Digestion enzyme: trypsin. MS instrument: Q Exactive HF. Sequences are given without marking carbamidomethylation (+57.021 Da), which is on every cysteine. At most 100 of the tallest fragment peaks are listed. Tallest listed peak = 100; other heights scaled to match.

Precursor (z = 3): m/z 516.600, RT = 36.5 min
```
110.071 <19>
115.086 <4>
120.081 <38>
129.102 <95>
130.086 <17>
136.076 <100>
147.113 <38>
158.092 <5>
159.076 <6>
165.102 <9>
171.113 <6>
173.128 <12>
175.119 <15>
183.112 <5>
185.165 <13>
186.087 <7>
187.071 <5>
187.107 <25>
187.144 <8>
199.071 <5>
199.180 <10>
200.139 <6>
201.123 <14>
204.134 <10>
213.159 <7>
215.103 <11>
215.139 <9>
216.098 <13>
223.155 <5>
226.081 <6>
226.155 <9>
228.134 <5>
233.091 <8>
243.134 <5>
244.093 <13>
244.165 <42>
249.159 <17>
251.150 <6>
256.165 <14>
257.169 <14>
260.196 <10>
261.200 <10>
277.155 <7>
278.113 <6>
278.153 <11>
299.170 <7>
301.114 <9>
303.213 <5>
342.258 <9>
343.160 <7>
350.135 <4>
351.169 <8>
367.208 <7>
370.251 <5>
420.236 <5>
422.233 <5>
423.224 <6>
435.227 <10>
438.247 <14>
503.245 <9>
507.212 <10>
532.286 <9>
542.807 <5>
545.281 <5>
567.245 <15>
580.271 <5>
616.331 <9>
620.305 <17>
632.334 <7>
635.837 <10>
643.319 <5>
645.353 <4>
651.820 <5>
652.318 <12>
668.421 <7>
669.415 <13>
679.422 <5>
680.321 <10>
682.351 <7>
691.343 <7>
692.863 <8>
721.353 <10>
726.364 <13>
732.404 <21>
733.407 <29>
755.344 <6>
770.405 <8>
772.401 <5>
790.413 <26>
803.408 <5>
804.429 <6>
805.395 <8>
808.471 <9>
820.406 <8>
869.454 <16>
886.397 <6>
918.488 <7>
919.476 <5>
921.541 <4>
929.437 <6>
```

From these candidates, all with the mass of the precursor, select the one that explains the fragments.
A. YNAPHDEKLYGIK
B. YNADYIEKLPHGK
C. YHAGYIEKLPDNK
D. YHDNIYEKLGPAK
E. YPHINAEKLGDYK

Best fit: B

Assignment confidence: very strong
Annotated peaks:
imm(Y) 136.076
y1-H2O+ 129.102
y1+ 147.113
y2-NH3+ 187.107
imm(H) 110.071
y1-NH3+ 130.086
y4+ 438.247
y2+ 204.134
y11++ 635.837
internal NAD 301.114
y7+ 808.471
y12++ 692.863
b2+ 278.113
y9++ 542.807
y6+ 679.422
y4-H2O+ 420.236
y8+ 921.541
internal ADY 350.135